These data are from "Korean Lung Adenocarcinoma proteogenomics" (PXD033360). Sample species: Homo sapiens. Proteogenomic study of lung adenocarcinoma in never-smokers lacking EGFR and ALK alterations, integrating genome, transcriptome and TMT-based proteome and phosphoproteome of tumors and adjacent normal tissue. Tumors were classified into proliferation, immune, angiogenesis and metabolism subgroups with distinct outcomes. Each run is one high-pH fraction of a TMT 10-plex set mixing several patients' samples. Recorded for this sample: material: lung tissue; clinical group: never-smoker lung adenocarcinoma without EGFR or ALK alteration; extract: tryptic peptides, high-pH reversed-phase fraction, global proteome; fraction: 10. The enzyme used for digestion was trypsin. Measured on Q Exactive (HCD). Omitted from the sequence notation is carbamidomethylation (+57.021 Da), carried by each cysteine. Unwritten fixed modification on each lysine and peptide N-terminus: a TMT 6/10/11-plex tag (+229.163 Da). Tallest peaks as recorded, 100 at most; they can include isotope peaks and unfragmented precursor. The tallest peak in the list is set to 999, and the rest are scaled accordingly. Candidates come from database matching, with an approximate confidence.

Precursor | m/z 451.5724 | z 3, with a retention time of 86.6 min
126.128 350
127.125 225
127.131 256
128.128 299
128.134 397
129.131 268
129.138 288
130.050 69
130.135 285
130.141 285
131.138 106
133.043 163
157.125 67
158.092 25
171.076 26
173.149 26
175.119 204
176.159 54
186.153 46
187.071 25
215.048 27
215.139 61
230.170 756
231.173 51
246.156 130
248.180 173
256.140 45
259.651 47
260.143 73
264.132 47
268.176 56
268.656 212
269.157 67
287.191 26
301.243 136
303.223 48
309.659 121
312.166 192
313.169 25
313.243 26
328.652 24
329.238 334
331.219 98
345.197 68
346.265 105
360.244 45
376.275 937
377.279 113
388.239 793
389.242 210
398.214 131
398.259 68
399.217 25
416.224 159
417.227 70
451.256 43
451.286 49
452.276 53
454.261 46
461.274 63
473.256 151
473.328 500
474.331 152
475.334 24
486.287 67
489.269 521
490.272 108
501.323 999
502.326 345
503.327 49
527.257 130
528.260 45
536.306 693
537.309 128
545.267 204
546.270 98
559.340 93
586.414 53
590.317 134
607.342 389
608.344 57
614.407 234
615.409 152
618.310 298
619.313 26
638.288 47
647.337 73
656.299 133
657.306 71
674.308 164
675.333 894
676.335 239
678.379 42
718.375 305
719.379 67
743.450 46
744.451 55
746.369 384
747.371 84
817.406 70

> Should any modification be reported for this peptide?
No, nothing to report.

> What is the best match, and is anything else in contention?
{"VCEGAACK": 0.99}

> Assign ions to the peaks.
126.128 = tag reporter, 127.125 = tag reporter, 127.131 = tag reporter, 128.128 = tag reporter, 128.134 = tag reporter, 129.131 = tag reporter, 129.138 = tag reporter, 130.135 = tag reporter, 130.141 = tag reporter, 131.138 = tag reporter, 133.043 = C(cam) immonium, 187.071 = internal EG, 230.170 = whole tag, 231.173 = whole tag isotope, 260.143 = y2-NH3 2+, 268.656 = y2 2+, 269.157 = y2 2+ isotope, 301.243 = a1, 329.238 = b1, 376.275 = y1, 377.279 = y1 isotope, 461.274 = a2, 489.269 = b2, 490.272 = b2 isotope, 536.306 = y2, 537.309 = y2 isotope, 590.317 = a3, 607.342 = y3, 608.344 = y3 isotope, 618.310 = b3, 619.313 = b3 isotope, 647.337 = a4, 675.333 = b4, 676.335 = b4 isotope, 678.379 = y4, 718.375 = y5-NH3, 719.379 = y5-NH3 isotope, 746.369 = b5, 747.371 = b5 isotope, 817.406 = b6